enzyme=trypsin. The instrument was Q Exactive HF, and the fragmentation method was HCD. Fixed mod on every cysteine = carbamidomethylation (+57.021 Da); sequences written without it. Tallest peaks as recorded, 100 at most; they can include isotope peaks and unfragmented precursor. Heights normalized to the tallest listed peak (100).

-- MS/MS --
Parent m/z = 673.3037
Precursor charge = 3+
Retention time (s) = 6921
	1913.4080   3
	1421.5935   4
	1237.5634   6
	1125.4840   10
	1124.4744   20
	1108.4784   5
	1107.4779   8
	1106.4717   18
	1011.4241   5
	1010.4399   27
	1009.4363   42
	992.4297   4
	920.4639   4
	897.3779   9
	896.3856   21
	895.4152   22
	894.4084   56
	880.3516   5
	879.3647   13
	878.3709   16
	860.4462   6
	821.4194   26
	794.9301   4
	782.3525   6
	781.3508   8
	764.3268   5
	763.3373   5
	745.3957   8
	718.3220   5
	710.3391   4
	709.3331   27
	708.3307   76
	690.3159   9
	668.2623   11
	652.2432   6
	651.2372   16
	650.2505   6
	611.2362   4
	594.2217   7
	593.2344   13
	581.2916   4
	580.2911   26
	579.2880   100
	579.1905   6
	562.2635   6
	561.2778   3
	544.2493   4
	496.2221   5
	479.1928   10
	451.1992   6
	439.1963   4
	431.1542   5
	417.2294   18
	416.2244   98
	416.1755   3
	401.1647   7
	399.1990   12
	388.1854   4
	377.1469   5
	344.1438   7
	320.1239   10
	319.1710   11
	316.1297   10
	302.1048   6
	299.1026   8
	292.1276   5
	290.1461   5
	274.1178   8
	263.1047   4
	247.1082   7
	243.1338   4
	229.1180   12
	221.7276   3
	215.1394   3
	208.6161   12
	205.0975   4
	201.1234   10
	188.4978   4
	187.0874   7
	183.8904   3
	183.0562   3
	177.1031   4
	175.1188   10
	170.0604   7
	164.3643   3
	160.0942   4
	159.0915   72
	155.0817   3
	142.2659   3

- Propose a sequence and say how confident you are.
  1. QYGFDGLDLDWEYPGSR (0.99)

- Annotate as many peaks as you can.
    155.08 int(PG)
  159.09 imm(W)
  160.09 imm(W) 13C
  175.12 y1
  177.10 int(GF-28)
  201.12 int(LD-28)
  205.10 int(GF)
  208.62 y4^2
  229.12 int(LD)
  263.10 int(FD)
  274.12 b2-18
  290.15 y5^2
  292.13 b2
  316.13 int(WE)
  319.17 y3
  320.12 int(GFD)
  344.14 int(DLD)
  377.15 int(GFDG)
  399.20 y4-17
  401.16 int(DGLD)
  416.22 y4
  417.23 y4 13C
  431.15 int(DWE)
  439.20 y7-17^2
  479.19 b4-17
  496.22 b4
  561.28 y5-18
  562.26 y5-17
  579.29 y5
  580.29 y5 13C
  581.29 y5 13C2
  593.23 b5-18
  594.22 b5-17
  611.24 b5
  650.25 b6-18
  651.24 b6-17
  652.24 b6-17 13C
  668.26 b6
  690.32 y6-18
  708.33 y6
  709.33 y6 13C
  710.34 y6 13C2
  763.34 b7-18
  764.33 b7-17
  781.35 b7
  782.35 b7 13C
  878.37 b8-18
  894.41 y7
  895.42 y7 13C
  896.39 b8
  992.43 b9-17
  1009.44 y8
  1010.44 y8 13C
  1106.47 b10-18
  1107.48 b10-18 13C
  1108.48 b10-18 13C2
  1124.47 b10
  1125.48 b10 13C
  1237.56 y10
  1421.59 b12-18

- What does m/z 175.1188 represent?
  The peak at m/z 175.1188 is the ion y1, which here means the last residue (R), charge 1+.

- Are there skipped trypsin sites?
  No missed sites.

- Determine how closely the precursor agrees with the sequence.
  The expected m/z is 673.3024, making the error +1.9 ppm.

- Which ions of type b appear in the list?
  b2, b4, b5, b6, b7, b8 and b10.